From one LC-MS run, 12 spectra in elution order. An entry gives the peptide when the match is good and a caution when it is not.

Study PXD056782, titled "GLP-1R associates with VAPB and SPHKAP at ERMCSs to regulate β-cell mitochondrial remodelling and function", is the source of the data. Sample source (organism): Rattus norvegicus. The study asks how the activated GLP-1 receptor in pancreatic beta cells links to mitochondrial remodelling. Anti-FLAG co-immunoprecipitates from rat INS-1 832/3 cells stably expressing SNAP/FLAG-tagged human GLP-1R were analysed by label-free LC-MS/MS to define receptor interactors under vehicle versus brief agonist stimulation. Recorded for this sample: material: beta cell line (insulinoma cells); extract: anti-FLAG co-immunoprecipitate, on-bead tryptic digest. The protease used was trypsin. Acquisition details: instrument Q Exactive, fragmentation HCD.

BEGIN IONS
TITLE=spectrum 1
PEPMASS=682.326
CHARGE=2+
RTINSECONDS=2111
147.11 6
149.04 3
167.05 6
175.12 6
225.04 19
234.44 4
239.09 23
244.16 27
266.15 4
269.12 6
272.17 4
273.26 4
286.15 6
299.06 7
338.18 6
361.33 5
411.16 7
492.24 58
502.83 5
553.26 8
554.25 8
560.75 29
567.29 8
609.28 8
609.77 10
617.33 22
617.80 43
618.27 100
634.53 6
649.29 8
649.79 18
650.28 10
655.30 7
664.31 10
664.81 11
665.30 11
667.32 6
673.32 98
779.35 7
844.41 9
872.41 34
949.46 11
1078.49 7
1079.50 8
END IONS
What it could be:
  EREAVSAEPEPK + a sodium ion in place of a proton (+21.982 Da) (site open) | 90%
Annotation: precursor-18^2 673.32, y(4) 492.24, y(11)^2 617.80, b(8) 872.41, b(10)^2 560.75, y(2) 244.16, y(9) 949.46, a(8) 844.41, b(5)-18 567.29, y(10) 13C 1079.50, b(11)^2 609.28, y(10) 1078.49, y(7) 779.35, b(6)-17 655.30, b(2)-17 269.12, b(2) 286.15, y(1) 147.11

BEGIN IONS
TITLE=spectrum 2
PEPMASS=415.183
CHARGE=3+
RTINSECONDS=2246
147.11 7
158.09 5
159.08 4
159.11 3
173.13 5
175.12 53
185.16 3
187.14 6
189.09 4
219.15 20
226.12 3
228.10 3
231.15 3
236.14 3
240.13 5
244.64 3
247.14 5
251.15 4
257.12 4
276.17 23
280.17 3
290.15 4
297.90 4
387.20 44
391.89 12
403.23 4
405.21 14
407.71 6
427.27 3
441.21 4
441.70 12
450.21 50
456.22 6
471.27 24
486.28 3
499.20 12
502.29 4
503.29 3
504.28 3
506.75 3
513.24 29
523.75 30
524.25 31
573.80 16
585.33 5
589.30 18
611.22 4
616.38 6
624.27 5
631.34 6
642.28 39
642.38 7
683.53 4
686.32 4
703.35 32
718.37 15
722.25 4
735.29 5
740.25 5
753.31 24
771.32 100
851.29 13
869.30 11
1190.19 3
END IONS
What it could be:
  VFKEEGS(ph)PDR | 98%
Backbone bonds with an ion: 7 of 9
Annotation: y(7)-98 771.32, y(1) 175.12, y(8)-98^2 450.21, y(3) 387.20, y(6)-98 642.28, y(9)-98^2 13C 524.25, y(9)-98^2 523.75, y(5)-98 513.24, int(FK) 276.17, a(2) 219.15, int(FKE) 405.21, y(7)-18 851.29, y(8)^2 499.20, y(7) 869.30, y(4)-98 456.22, y(1)-17 158.09, b(2) 247.14, y(6) 740.25, y(2) 290.15, y(5) 611.22, y(5)-98^2 257.12, y(6)-18 722.25, b(4)-18 486.28, b(4) 504.28

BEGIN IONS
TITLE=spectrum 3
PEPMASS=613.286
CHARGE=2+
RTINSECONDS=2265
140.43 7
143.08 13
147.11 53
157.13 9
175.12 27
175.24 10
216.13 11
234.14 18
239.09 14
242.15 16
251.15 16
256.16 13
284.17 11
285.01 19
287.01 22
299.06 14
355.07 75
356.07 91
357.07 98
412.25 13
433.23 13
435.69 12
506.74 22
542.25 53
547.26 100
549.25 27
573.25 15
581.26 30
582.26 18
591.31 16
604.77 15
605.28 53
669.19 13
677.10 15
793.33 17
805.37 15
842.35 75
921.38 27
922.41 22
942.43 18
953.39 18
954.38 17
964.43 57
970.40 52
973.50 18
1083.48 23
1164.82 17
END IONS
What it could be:
  AALQEEEQASK and a sodium ion in place of a proton (+21.982 Da), position not fixed by the fragments | 90%
Annotation: y(7) 842.35, y(9)^2 542.25, y(1) 147.11, y(8) 970.40, b(8) 921.38, y(9) 1083.48, y(2) 234.14, y(8)-17 953.39, b(7) 793.33, precursor-17^2 604.77, b(2) 143.08, b(3) 256.16, y(4) 433.23, y(2)-18 216.13

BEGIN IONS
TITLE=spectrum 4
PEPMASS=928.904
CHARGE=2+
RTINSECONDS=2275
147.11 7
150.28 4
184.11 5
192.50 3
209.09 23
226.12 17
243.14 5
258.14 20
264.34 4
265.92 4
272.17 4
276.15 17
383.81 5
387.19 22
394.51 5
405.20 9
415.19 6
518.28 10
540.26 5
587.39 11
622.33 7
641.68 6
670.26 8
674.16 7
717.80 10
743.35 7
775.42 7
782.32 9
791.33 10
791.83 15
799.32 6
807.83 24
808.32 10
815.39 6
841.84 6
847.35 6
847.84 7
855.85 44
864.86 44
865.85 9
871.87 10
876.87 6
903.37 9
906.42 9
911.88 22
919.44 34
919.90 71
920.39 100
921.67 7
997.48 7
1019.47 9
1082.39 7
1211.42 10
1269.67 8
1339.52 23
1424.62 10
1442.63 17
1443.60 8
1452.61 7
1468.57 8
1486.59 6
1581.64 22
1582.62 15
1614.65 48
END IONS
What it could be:
  NKGDEEEEEEKLEEK + a sodium ion in place of a proton (+21.982 Da) (site open) | 90%
Annotation: precursor-17^2 920.39, precursor-18^2 919.90, y(13) 1614.65, b(14)^2 855.85, y(13)^2 807.83, b(11) 1339.52, b(13) 1581.64, y(3)-18 387.19, y(2)-18 258.14, b(2)-17 226.12, y(2) 276.15, y(11) 1442.63, b(13)^2 13C 791.83, y(4) 518.28, b(13)^2 791.33, b(12)-18^2 717.80, y(14)^2 871.87, b(10) 1211.42, y(3) 405.20, b(13)-18^2 782.32, b(11)^2 670.26, b(9) 1082.39, y(6) 775.42, b(12) 1452.61, y(1) 147.11, b(14)-17^2 847.35, y(13)-17^2 799.32, b(4) 415.19, b(2) 243.14, a(3) 272.17

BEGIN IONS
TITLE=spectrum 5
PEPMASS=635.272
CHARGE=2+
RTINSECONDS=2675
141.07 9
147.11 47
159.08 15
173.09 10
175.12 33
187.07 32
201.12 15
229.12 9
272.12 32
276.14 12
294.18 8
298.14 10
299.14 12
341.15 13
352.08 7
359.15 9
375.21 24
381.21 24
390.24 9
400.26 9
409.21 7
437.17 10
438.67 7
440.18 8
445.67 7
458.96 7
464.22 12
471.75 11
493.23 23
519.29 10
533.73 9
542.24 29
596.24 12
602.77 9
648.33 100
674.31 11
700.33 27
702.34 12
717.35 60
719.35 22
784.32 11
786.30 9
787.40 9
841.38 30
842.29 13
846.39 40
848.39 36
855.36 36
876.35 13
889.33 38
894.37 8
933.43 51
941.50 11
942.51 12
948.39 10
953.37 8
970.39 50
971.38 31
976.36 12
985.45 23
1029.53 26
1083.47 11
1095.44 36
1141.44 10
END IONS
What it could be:
  GEIDAHEDSFK plus a sodium ion in place of a proton (+21.982 Da), site not determined | 90%
Annotation: y(8) 970.39, y(1) 147.11, b(8) 889.33, y(7) 855.36, b(2) 187.07, y(9)^2 542.24, y(3) 381.21, a(2) 159.08, b(9) 976.36, y(9) 1083.47, y(6) 784.32, y(8)-17 953.37, y(2) 294.18

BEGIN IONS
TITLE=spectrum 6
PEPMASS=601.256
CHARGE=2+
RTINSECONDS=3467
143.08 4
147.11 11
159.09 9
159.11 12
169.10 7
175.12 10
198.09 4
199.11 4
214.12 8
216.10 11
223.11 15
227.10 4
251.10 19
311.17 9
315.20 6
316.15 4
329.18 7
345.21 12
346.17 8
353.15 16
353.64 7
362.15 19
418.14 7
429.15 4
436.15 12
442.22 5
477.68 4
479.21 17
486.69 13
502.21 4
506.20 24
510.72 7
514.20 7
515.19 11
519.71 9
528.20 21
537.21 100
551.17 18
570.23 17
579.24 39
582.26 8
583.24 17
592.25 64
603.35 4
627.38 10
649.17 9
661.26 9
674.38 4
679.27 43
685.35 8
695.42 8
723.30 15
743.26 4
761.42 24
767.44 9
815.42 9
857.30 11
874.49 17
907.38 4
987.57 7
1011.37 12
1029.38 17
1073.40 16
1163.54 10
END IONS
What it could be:
  YSLDPENPTK, carrying a calcium ion in place of two protons (+37.947 Da) at an undetermined site | 90%
Annotation: precursor-18^2 592.25, y(6)^2 362.15, b(2) 251.10, b(4) 479.21, y(6)-18^2 353.15, y(6) 723.30, a(2) 223.11, y(3) 345.21, y(1) 147.11, b(7) 857.30, b(3)-18 346.17, y(9)-18^2 510.72, y(6)-17^2 353.64, b(6) 743.26, int(SLD) 316.15

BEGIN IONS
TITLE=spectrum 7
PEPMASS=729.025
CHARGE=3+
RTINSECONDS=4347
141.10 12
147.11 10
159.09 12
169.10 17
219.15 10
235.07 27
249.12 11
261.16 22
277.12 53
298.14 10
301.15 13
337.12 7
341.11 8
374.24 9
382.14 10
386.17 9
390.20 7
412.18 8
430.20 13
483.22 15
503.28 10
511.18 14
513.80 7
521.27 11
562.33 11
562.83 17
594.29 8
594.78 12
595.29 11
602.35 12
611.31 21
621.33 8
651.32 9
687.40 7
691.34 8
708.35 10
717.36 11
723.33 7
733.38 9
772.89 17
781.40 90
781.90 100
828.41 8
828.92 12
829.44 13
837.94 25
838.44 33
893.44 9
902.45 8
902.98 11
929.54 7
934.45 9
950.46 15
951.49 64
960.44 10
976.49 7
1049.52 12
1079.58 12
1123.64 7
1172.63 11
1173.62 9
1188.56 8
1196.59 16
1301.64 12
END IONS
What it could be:
  C(diox)VFELPAENAKPHDVEINK | 90%
Backbone bonds with an ion: 11 of 18
Annotation: y(14)^2 13C 781.90, y(14)^2 781.40, y(8) 951.49, y(15)^2 13C 838.44, b(2) 235.07, y(15)^2 837.94, y(2) 261.16, int(PAENAK) 611.31, y(14)-17^2 772.89, int(PAENA) 483.22, b(4) 511.18, y(15)-17^2 829.44, y(9) 1079.58, y(5) 602.35, int(PAE) 298.14, y(1) 147.11, y(4) 503.28, b(3) 382.14, int(AENA) 386.17, y(3) 374.24, y(8)-17 934.45, int(PAEN) 412.18, int(PHDVEI) 691.34, y(16)^2 902.45, int(FEL) 390.20

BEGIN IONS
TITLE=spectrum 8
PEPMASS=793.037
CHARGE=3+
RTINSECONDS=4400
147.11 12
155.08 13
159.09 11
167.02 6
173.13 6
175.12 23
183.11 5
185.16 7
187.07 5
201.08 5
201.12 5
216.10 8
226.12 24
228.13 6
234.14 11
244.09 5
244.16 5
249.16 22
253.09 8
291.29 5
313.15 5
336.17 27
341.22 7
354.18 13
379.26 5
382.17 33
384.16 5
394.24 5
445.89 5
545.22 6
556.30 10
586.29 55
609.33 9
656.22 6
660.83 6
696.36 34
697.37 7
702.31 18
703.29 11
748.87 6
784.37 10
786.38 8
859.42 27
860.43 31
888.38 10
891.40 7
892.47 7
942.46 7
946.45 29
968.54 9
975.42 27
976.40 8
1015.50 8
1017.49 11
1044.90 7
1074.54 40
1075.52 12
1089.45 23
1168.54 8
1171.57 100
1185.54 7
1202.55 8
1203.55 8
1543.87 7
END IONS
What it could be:
  ADETQGTSQSSLPGASYSYTGIR via the M+1 peak | 99%
Backbone bonds with an ion: 11 of 22
Annotation: y(11) 1171.57, y(11)^2 586.29, y(10) 1074.54, y(6) 696.36, y(7) 13C 860.43, y(8) 946.45, y(7) 859.42, int(PGA) 226.12, y(1) 175.12, y(9) 1017.49, b(7) 703.29, y(5) 609.33, int(GAS) 216.10, b(5) 545.22, int(PGAS) 313.15, b(2) 187.07

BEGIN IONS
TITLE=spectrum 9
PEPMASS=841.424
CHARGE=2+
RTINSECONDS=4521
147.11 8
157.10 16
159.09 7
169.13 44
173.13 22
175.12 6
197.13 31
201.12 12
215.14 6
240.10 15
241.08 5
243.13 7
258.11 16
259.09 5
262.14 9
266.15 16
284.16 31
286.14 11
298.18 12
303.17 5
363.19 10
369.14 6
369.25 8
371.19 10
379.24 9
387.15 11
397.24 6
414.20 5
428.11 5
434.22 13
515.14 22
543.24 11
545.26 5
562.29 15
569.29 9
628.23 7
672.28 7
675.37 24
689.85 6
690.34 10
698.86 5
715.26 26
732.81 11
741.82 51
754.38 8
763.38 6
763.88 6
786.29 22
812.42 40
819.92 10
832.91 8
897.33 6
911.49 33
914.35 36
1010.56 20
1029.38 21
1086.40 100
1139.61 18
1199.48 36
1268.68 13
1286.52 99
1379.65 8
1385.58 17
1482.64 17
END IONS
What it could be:
  (carb)-LEQEEVVHLQATDK | 85%
Backbone bonds with an ion: 13 of 13
Annotation: y(7) 812.42, y(8) 911.49, y(6) 675.37, y(9) 1010.56, y(10) 1139.61, b(1) 157.10, y(5) 562.29, y(4) 434.22, b(4) 543.24, int(EQE) 387.15, b(2) 286.14, y(3) 363.19, y(12)-17^2 690.34, y(2) 262.14, precursor-17^2 832.91, y(13)-18^2 754.38, y(1) 147.11, b(5) 672.28, y(12)-18^2 689.85, int(EQE-18) 369.14, y(13)^2 13C 763.88, y(13)^2 763.38, b(3) 414.20, y(5)-17 545.26, y(12)^2 698.86

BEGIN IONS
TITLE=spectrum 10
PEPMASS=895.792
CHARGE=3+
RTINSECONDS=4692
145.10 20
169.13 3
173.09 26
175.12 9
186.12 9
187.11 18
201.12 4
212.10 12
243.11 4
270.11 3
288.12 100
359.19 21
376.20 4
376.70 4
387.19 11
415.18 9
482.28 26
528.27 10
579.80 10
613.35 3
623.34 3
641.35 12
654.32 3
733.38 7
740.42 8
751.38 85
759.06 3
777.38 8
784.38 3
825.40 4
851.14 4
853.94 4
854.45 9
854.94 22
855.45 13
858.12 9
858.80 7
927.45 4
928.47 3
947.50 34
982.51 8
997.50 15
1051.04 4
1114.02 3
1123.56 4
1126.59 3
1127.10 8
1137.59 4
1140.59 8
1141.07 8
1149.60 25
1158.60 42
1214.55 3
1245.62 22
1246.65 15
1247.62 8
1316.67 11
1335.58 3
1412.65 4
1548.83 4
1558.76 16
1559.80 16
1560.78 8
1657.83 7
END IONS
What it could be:
  TADVPTSELLVNQASPNPVPGDGLHR via the M+1 peak | 99%
Backbone bonds with an ion: 13 of 25
Annotation: b(3) 288.12, y(7) 751.38, y(11) 1158.60, y(9) 947.50, y(4) 482.28, b(2) 173.09, y(22)^2 1149.60, y(12) 1245.62, a(4) 359.19, a(2) 145.10, y(15) 1558.76, int(PN) 212.10, int(PTSELL) 641.35, y(13) 1316.67, b(4) 387.19, int(PTSEL) 528.27, y(11)^2 579.80, y(1) 175.12, int(PTSE) 415.18, y(22)-17^2 1141.07, y(11)-18 1140.59, y(16) 1657.83, y(7)-18 733.38, y(7)^2 13C 376.70, y(7)^2 376.20, int(NQ) 243.11, b(11) 1126.59, b(3)-18 270.11, y(6) 654.32

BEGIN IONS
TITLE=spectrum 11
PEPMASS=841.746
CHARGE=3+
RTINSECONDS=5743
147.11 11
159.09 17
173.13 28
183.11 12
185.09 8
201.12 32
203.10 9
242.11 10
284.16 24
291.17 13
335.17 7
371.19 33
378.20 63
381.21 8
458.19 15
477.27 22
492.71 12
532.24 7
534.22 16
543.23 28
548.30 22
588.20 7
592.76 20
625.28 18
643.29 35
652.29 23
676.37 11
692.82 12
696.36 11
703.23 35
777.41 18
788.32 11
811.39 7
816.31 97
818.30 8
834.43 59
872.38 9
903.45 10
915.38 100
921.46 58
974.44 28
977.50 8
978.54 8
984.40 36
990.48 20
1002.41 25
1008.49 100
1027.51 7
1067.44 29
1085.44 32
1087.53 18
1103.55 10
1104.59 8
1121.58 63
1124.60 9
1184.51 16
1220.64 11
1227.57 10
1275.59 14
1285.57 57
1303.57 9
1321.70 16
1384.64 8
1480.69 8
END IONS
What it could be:
  (carb)-YEHDDIVSTVTVLSSGTQAVSGSK | 65%
Annotation: y(11) 1008.49, b(7) 915.38, b(6) 816.31, y(4) 378.20, y(12) 1121.58, y(9) 834.43, y(10) 921.46, b(11)-18 1285.57, b(8)-18 984.40, b(5) 703.23, b(11)-18^2 643.29, b(9)-18 1085.44, int(TV) 201.12, b(9)-18^2 543.23, int(TV-28) 173.13, b(8) 1002.41, b(11)^2 652.29, y(5) 477.27, y(6) 548.30, y(11)-18 990.48, b(10)-18^2 592.76, y(8) 777.41, b(10)-18 1184.51, y(14) 1321.70, b(7)^2 458.19, a(11) 1275.59, y(3) 291.17, b(12)-18^2 692.82, b(8)-18^2 492.71, int(TV-18) 183.11, y(7) 676.37, a(6) 788.32, y(13) 1220.64, y(1) 147.11, y(10)-18 903.45, b(11) 1303.57, b(12)-18 1384.64, b(4) 588.20

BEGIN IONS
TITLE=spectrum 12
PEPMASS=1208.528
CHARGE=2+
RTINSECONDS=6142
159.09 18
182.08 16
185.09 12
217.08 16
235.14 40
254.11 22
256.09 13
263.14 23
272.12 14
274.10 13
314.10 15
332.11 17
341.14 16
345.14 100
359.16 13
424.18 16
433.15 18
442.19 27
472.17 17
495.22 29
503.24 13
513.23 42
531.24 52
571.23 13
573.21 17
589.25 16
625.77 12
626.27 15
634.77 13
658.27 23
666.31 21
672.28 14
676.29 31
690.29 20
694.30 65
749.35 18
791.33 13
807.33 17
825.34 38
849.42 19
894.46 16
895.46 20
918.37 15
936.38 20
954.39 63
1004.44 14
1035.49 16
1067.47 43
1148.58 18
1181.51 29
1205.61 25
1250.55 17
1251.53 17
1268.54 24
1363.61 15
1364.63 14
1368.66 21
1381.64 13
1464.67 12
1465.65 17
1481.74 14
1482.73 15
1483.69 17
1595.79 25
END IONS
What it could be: no peptide assigned